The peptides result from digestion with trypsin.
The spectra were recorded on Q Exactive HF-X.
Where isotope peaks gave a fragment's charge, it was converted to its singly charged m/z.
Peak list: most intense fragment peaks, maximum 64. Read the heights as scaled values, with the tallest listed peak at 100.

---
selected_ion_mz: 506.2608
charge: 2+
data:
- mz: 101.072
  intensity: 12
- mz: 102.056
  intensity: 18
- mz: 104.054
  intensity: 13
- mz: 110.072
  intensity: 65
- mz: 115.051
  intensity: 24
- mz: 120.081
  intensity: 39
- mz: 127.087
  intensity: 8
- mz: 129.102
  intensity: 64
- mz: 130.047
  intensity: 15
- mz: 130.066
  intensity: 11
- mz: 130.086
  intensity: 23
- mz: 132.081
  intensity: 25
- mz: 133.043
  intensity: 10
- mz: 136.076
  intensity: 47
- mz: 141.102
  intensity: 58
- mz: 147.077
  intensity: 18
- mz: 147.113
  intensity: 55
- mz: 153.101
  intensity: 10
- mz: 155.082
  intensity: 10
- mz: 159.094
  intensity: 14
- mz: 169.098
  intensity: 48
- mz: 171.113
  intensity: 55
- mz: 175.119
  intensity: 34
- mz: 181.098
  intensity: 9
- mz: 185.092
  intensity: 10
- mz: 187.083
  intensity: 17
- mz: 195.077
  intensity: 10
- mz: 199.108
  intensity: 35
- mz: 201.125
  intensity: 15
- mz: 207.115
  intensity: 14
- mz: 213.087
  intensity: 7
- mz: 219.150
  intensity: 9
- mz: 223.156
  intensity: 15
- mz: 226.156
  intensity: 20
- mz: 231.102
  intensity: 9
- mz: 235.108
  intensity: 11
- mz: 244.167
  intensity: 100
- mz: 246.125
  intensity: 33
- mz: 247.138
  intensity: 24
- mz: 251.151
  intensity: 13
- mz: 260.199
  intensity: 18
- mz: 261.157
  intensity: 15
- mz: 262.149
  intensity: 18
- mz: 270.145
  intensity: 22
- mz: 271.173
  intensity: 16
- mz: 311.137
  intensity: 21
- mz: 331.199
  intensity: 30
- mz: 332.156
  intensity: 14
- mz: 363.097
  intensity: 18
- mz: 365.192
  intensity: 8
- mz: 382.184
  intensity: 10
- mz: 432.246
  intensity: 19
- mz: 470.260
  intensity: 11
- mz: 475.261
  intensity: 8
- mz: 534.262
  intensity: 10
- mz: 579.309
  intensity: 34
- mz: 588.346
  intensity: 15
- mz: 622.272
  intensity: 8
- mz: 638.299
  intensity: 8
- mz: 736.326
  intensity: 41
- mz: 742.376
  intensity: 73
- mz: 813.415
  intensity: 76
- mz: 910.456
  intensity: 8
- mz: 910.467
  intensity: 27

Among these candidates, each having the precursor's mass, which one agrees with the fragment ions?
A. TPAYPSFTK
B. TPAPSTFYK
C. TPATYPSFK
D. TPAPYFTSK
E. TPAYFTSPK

TPAYFTSPK, listed as E.

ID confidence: 0.99
What each peak is:
120.081  imm F
129.102  y1-H2O
130.086  y1-NH3
136.076  imm Y
141.102  internal PA-CO
147.113  y1
169.098  internal PA
171.113  a2
181.098  b2-H2O
185.092  internal SP
199.108  b2
207.115  internal AY-CO
226.156  y2-H2O
235.108  internal AY
244.167  y2
270.145  b3
311.137  internal YF
331.199  y3
432.246  y4
579.309  y5
742.376  y6
813.415  y7
910.467  y8